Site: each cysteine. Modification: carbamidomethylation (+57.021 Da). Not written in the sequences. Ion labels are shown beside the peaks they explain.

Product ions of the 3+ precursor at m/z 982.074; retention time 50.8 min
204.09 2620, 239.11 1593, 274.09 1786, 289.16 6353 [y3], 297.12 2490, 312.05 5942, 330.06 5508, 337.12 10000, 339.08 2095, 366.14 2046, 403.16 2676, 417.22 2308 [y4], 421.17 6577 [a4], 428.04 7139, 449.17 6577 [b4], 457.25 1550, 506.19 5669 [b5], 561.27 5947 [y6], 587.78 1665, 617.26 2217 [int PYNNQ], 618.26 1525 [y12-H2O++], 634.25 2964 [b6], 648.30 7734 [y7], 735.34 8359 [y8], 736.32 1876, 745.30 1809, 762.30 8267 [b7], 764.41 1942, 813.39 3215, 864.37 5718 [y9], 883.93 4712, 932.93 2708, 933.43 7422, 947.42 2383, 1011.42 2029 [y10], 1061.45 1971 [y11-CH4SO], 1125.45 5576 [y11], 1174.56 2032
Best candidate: [-17.0265]-QSSYGQQPYNNQGQQQNM[+15.9949]ESSGSQGGR 0.90
Monoisotopic mass: 2943.2074 Da
Explained intensity: 51%
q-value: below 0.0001

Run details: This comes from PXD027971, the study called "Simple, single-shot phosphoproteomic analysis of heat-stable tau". The study's record names Macaca mulatta and Rattus norvegicus. Proteins were cut into peptides with trypsin. Mass spectrometer: Q Exactive.